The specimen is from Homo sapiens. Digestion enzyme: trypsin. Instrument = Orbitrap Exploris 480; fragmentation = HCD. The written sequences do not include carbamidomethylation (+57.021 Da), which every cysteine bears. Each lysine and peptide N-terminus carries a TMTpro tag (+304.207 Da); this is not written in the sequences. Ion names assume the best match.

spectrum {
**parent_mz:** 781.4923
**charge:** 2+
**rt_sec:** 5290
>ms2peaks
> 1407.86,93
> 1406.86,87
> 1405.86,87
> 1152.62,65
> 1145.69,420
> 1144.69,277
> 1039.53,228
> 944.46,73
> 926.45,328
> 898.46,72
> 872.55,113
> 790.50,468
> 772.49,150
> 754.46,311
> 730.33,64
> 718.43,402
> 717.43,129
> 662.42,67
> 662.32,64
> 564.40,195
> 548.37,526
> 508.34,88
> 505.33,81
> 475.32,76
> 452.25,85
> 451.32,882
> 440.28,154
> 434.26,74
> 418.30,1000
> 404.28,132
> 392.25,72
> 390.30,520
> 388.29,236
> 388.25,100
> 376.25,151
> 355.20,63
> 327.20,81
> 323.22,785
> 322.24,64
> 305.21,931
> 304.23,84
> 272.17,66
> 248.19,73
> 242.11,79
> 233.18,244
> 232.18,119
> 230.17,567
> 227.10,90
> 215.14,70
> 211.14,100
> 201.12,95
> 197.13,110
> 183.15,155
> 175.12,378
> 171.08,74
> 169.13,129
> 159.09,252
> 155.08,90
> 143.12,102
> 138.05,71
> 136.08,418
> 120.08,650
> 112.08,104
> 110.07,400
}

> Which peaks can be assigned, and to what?
y1 = 451.32, y2 = 564.40, y4 = 790.50, y8 = 1144.69, b1 = 418.30, b5 = 772.49, a1 = 390.30, internal PSG = 242.11, internal PSGL = 355.20, internal PSGLP = 452.25, cleaved tag = 305.21

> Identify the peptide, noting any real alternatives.
IPSGLPELK - 95%

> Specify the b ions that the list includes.
b1 and b5.

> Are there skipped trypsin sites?
There are none.

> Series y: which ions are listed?
y1, y2, y4 and y8.

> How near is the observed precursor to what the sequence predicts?
Expected m/z 781.4941; deviation -2.3 ppm.